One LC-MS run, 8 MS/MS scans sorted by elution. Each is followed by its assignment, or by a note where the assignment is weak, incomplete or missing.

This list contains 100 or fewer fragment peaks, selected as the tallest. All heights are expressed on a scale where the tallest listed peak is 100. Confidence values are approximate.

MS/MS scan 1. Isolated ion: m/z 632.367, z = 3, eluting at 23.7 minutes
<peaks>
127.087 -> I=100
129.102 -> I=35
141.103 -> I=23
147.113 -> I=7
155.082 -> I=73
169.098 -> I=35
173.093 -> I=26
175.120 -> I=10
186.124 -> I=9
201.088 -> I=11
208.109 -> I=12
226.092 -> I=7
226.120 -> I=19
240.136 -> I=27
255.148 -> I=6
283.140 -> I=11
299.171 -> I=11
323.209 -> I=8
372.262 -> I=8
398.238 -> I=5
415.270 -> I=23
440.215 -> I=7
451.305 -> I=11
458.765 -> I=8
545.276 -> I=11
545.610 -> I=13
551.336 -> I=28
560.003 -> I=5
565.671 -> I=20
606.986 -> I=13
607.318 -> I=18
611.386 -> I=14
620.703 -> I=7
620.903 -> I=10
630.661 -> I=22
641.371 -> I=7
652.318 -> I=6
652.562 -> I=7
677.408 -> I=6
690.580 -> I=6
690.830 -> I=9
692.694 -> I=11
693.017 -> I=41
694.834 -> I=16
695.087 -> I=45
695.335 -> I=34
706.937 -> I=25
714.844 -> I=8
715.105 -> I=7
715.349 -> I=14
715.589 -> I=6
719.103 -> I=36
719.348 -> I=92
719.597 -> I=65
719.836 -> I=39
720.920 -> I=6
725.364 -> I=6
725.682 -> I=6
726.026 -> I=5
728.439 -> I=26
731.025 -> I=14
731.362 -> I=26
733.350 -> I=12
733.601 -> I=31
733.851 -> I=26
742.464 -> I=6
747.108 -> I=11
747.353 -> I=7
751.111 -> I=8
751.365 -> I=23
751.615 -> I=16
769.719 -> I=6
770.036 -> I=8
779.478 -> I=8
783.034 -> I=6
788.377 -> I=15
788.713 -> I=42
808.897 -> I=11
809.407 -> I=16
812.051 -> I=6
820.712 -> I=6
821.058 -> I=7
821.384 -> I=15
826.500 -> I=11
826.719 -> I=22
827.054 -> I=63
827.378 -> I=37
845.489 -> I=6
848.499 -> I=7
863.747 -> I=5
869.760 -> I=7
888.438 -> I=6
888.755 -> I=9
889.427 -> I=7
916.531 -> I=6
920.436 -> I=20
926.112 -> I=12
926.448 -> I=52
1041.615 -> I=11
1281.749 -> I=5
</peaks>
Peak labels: none made
Peptide candidates: not identified

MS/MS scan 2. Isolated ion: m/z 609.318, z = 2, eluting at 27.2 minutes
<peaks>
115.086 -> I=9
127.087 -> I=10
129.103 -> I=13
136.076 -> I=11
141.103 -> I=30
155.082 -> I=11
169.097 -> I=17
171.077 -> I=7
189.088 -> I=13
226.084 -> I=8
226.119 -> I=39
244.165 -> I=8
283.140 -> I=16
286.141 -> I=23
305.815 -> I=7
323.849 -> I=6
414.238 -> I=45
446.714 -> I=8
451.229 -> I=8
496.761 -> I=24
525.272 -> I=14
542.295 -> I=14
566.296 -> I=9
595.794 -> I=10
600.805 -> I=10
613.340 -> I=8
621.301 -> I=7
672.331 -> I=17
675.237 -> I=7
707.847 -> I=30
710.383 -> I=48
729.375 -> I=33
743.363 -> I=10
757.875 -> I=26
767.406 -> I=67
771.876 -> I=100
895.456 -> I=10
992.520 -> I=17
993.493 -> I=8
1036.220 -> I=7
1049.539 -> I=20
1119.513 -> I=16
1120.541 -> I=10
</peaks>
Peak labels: y2+ 244.165 | y8+ 710.383 | y9+ 767.406 | y10+ 895.456 | y11+ 992.520 | y11++ 496.761 | y12+ 1049.539 | y12++ 525.272 | b2+ 169.097 | b3+ 226.119 | b5+ 451.229 | y1-H2O+ 129.103 | a2+ 141.103 | parent-NH3++ 600.805 | int. GPQ 283.140
Peptide candidates:
* PAGPQGPSGAPGPK [firm]
Modified residues: none; Bonds covered: 6 of 13

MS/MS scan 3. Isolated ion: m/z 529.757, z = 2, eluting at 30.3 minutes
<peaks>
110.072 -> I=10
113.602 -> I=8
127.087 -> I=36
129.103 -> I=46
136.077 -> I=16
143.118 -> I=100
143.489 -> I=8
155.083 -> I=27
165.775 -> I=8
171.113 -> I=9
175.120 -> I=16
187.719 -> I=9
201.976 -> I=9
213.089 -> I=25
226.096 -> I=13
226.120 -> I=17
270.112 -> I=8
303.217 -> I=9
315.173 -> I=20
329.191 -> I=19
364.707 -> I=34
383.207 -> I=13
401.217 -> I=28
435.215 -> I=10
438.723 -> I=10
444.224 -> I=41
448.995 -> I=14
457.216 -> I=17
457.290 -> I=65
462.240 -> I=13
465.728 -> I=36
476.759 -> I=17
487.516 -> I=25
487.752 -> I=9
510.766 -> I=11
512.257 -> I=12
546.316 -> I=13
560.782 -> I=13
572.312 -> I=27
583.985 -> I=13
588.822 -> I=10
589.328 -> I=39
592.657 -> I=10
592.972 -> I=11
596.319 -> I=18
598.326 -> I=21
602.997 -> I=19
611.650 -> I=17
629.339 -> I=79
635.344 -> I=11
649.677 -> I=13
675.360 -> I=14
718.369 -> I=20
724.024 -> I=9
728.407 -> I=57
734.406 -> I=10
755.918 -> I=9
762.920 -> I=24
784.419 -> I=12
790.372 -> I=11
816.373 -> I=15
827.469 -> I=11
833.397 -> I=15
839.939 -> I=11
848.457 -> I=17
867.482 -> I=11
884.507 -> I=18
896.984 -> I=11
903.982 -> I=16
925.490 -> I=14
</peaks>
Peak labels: y1+ 175.120 | y4+ 589.328 | y5+ 718.369 | y6+ 833.397 | y7++ 465.728 | b3+ 226.120 | y6-NH3+ 816.373 | y7-NH3++ 457.216
Peptide candidates:
* AGPDEGWK[Carbamyl]R [speculative]

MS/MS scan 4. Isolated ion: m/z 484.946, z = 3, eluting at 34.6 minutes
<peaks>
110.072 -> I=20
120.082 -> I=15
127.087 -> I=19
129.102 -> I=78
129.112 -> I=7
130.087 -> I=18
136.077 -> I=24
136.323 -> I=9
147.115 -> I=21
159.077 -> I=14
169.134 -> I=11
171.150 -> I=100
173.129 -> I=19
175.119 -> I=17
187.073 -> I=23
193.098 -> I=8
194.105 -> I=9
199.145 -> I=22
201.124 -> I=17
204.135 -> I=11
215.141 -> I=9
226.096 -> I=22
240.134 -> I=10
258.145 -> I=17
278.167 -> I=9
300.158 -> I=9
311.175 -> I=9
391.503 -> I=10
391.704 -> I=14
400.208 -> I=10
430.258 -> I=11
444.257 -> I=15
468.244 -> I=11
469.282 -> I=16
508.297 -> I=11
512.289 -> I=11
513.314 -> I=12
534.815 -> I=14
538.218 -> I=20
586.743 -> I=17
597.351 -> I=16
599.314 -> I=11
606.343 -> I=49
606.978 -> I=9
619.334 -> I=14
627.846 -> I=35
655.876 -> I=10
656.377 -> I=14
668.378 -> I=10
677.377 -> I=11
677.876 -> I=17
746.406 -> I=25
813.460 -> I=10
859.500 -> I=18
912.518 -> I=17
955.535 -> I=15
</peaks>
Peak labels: y1+ 147.115 | y2+ 204.135 | y4+ 469.282 | y8+ 955.535 | y9++ 534.815 | y11++ 627.846 | y12++ 677.377 | b2+ 199.145 | y1-H2O+ 129.102 | y1-NH3+ 130.087 | y11-NH3++ 619.334 | y12-H2O++ 668.378 | a2+ 171.150 | int. DAL 300.158 | imm H 110.072 | y12++ M+1 677.876
Peptide candidates:
* VVDALDSIK[Carbamyl]HKGK [tentative]
* VVDALDSIKHK[Carbamyl]GK [tentative]

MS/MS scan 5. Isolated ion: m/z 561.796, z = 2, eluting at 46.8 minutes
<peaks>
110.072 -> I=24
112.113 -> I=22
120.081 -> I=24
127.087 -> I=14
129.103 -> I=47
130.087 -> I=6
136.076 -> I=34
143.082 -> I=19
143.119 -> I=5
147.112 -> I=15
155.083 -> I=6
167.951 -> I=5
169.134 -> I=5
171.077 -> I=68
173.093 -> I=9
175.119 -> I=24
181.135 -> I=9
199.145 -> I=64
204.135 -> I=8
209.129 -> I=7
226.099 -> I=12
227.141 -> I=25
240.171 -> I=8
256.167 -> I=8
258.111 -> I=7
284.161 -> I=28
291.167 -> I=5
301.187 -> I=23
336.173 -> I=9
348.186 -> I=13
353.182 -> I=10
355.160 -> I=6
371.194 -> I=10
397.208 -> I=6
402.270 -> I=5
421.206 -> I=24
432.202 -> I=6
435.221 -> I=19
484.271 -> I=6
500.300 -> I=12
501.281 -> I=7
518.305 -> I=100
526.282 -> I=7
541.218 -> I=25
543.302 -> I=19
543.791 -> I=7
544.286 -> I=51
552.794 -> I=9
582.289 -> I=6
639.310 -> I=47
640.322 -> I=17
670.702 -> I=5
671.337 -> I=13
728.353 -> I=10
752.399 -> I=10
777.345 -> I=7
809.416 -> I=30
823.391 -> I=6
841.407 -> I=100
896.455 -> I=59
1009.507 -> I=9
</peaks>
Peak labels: y1+ 147.112 | y3+ 291.167 | y4+ 348.186 | y5+ 435.221 | y6+ 582.289 | y7+ 639.310 | y8+ 752.399 | y9+ 809.416 | y10+ 896.455 | b2+ 227.141 | b4+ 371.194 | b5+ 484.271 | y1-H2O+ 129.103 | y1-NH3+ 130.087 | b2-H2O+ 209.129 | b4-H2O+ 353.182 | a1+ 112.113 | a2+ 199.145 | parent-H2O++ 552.794 | imm F 120.081
Peptide candidates:
* [Delta:H(2)C(2)]-LSSGLGFSGGSK [fair]

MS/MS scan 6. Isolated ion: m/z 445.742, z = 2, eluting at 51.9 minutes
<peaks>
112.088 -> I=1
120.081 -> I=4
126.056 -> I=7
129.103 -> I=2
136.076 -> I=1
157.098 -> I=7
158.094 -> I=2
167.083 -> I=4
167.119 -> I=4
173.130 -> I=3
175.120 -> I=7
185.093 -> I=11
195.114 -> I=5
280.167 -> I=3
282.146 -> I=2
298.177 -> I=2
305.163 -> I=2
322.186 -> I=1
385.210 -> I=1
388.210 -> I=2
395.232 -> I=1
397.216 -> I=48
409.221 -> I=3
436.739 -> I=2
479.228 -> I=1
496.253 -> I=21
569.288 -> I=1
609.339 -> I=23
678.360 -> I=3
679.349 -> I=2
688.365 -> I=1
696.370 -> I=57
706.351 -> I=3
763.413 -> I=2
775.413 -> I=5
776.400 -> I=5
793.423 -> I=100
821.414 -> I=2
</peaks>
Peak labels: y1+ 175.120 | y2+ 322.186 | y3+ 409.221 | y4+ 496.253 | y5+ 609.339 | y6+ 696.370 | y7+ 793.423 | y7++ 397.216 | b2+ 195.114 | b3+ 282.146 | b4+ 395.232 | y1-NH3+ 158.094 | y2-NH3+ 305.163 | y4-NH3+ 479.228 | y6-H2O+ 678.360 | y6-NH3+ 679.349 | y7-H2O+ 775.413 | y7-NH3+ 776.400 | y7-H2O++ 388.210 | a2+ 167.119 | parent-H2O++ 436.739 | int. PS-CO 157.098 | int. PS-H2O 167.083 | int. PS 185.093 | int. PSL-H2O 280.167 | int. PSL 298.177 | int. PSLS 385.210 | imm R-NH3 112.088 | imm F 120.081
Peptide candidates:
* PPSLSSFR [firm]
Modified residues: none; Bonds covered: 7 of 7

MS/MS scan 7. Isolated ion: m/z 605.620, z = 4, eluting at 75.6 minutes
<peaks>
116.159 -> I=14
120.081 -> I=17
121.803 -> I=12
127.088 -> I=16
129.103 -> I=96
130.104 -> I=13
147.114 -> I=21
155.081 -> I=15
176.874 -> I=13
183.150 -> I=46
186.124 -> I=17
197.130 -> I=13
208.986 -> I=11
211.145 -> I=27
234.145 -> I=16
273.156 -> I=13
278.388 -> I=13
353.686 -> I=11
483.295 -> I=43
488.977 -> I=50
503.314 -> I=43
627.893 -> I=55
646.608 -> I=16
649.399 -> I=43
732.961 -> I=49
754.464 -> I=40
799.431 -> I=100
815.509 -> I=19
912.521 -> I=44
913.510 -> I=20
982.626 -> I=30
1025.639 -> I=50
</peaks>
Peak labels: y1+ 147.114 | y2+ 234.145 | y7+ 815.509 | y9+ 1025.639 | y12++ 649.399 | y14++ 754.464 | y14+++ 503.314 | b8+ 799.431 | b9+ 912.521 | y1-H2O+ 129.103 | int. SGK 273.156 | int. PLSGK 483.295 | y1-H2O+ M+1 130.104
Peptide candidates:
* AGSNLKVEIPLSGKPLPK[Carbamyl]VTLSK [speculative]

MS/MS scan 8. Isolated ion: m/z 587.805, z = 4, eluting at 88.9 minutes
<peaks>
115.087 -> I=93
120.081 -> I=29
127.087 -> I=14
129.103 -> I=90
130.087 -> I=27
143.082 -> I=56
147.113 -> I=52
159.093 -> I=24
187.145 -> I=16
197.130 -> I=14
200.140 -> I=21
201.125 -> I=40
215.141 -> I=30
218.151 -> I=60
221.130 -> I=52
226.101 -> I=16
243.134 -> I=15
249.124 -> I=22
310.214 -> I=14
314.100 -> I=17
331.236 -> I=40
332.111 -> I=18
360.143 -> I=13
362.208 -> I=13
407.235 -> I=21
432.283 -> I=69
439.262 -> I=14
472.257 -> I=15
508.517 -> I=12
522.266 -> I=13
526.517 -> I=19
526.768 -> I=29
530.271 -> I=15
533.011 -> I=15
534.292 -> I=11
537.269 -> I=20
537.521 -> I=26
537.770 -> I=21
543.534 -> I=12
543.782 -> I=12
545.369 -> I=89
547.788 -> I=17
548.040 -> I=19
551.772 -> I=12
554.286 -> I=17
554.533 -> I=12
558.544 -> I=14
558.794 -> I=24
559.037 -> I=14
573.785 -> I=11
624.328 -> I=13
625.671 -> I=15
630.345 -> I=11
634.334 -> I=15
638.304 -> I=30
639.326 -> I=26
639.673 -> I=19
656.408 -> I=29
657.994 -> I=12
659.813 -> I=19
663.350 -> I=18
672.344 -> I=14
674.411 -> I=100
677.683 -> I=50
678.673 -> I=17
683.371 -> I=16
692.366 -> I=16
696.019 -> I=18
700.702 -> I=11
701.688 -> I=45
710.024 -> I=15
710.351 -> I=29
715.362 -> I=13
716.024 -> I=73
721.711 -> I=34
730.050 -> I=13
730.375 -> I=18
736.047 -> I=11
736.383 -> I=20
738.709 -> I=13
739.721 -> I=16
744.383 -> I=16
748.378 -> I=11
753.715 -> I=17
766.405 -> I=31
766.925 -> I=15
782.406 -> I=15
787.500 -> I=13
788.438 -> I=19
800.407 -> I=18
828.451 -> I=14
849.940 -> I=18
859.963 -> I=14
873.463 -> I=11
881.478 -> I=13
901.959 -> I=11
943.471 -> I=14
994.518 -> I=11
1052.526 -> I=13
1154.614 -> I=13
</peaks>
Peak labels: y1+ 147.113 | y5+ 638.304 | y6+ 766.405 | y9++ 534.292 | y10+ 1154.614 | y13++ 788.438 | y14++ 881.478 | y15+++ 625.671 | y18+++ 736.047 | b2+ 143.082 | y1-H2O+ 129.103 | y1-NH3+ 130.087 | a2+ 115.087 | imm F 120.081 | imm W 159.093 | y18+++ M+1 736.383
Peptide candidates:
* AADSEIWHK[Carbamyl]LSSTIKETNFK [speculative]

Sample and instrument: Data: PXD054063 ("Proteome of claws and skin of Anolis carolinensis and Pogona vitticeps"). Species listed for the study: Anolis carolinensis and Pogona vitticeps. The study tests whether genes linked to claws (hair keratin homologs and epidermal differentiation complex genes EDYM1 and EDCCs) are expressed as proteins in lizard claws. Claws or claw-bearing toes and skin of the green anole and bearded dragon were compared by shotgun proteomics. Tissue lysed in urea/thiourea/CHAPSO/DTT at 70 °C, homogenized, reduced, alkylated, SP3 bead cleanup, trypsin/LysC digestion, SPE; nano-LC Ultimate 3000 with Orbitrap Exploris 480 and FAIMS. Sample details: material: back skin. Proteins were subjected to digestion with trypsin. The spectra come from Orbitrap Exploris 480, and fragmentation was by HCD.